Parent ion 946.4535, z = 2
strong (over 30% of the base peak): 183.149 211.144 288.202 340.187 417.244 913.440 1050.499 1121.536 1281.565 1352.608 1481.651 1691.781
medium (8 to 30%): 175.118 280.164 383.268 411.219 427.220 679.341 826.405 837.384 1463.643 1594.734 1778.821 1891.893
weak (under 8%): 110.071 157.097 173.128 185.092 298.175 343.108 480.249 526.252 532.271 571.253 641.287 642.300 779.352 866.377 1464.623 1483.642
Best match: LSPLEAC(+57.02)AHSFFDELR (0.99)
Chemical formula: C84H126N22O26S; Mass error: -0.5 ppm; Matched intensity: 94%; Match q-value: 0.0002
Explained peaks:
- y1, 175.118
- y2, 288.202
- y3, 417.244
- y4, 532.271
- y5, 679.341
- y6, 826.405
- y7, 913.440
- y8, 1050.499
- y9, 1121.536
- y10, 1281.565
- y10 2+, 641.287
- y11, 1352.608
- y12, 1481.651
- y13, 1594.734
- y14, 1691.781
- y15, 1778.821
- b3, 298.175
- y12-H2O, 1463.643
- y12-NH3, 1464.623
- y14-H2O 2+, 837.384
- b3-H2O, 280.164
- a2, 173.128
- p, 1891.893
- int. SP-CO, 157.097
- int. PL-CO, 183.149
- int. SP, 185.092
- int. PL, 211.144
- int. PLE, 340.187
- int. SPLE, 427.220
- int. PLEAC(+57.02), 571.253
- imm(H), 110.071

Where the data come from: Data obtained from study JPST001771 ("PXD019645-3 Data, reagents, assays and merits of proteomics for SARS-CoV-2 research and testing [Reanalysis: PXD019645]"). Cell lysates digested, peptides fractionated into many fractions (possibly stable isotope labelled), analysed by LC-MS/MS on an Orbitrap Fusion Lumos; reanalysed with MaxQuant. Recorded for this sample: material: cells. The peptides result from digestion with trypsin. Spectrometer: Orbitrap Fusion Lumos.